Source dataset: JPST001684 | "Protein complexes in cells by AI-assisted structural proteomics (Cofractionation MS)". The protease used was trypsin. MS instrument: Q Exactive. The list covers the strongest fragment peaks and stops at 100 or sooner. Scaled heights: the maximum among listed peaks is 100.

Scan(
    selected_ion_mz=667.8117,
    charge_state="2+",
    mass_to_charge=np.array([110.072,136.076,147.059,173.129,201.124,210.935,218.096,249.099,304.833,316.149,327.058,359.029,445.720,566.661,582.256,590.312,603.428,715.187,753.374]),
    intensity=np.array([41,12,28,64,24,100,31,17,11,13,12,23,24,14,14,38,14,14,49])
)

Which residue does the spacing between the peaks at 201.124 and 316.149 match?
Observed 115.025, residue mass 115.027, matched to aspartate (D).

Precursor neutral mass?
1333.609 Da, calculated as (m/z − 1.00728) × 2.

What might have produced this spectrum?
SLDEHYAVNMR
Probability: 0.99

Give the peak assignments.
[(110.072, "H immonium"), (136.076, "Y immonium"), (173.129, "a2"), (201.124, "b2"), (316.149, "b3"), (445.720, "y7++"), (582.256, "b5"), (590.312, "y5"), (753.374, "y6")]

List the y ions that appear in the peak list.
y5, y6 and y7.

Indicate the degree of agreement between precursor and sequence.
That is an error of +0.3 ppm, since the calculated m/z is 667.8115.

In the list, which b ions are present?
b2, b3 and b5.

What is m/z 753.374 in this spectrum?
That peak, m/z 753.374, is y6: the last 6 residues (YAVNMR), charge 1+.